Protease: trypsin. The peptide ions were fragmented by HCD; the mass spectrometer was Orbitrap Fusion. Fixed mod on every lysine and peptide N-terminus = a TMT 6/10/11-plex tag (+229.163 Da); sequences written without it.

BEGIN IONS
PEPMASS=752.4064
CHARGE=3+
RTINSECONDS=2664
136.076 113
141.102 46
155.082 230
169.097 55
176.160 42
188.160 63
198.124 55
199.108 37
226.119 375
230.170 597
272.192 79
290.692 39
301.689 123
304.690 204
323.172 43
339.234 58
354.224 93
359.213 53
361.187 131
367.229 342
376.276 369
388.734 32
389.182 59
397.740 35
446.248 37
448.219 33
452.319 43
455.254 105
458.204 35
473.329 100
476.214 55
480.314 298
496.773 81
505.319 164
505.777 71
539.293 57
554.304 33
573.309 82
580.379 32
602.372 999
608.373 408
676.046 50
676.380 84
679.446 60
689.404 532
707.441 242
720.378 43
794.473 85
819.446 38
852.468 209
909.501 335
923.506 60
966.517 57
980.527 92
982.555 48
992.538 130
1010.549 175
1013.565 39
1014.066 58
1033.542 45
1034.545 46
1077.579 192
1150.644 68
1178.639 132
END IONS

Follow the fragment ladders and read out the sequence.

Neutral mass 2254.197 Da (precursor m/z 752.4064, 3+).

Reading from the C-terminal end, the y series starts at water plus a proton (19.018):
y1 376.276: +357.258 = K(+229.16)
y2 505.319: +129.043 = E
y3 602.372: +97.053 = P
y4 689.404: +87.032 = S
y5 852.468: +163.064 = Y
y6 923.506: +71.038 = A
y7 980.527: +57.021 = G
y8 1077.579: +97.052 = P
Step from the last y ion to MH+: 1177.63 = an unread stretch

From a start of one proton (1.007), the b ions read from the N-terminal end:
b1 367.229: +366.222 = H with the terminal +229.16
b2 480.314: +113.085 = L/I
b3 608.373: +128.059 = Q
b4 707.441: +99.068 = V
b5 794.473: +87.032 = S
b6 909.501: +115.028 = D
b7 1010.549: +101.048 = T
b9 1178.639: +168.090 = a mass that would fit A + P

These steps get as far as HLQVSDT[gap 168.090]PGAYSPEK, leaving the gaps open. I and L are not distinguished.

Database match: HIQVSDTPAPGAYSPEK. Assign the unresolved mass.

The gap of 168.090 is PA, calculated 168.090.
Its calculated mass is 2254.200 Da, and the precursor gives 2254.197.

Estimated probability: 0.99
Matched peaks:
376.276: y1
505.319: y2
602.372: y3
301.689: y3^2
689.404: y4
852.468: y5
923.506: y6
980.527: y7
1077.579: y8
539.293: y8^2
367.229: b1
480.314: b2
608.373: b3
304.690: b3^2
707.441: b4
354.224: b4^2
794.473: b5
397.740: b5^2
909.501: b6
455.254: b6^2
1010.549: b7
505.777: b7^2
554.304: b8^2
1178.639: b9
388.734: b5-H2O^2
446.248: b6-H2O^2
992.538: b7-H2O
496.773: b7-H2O^2
339.234: a1
452.319: a2
580.379: a3
679.446: a4
982.555: a7
1150.644: a9
141.102: internal PA-CO
155.082: internal PG
169.097: internal PA
199.108: internal TP
226.119: internal APG
323.172: internal PAPG
389.182: internal PGAY
476.214: internal PGAYS
136.076: imm Y
230.170: tag ion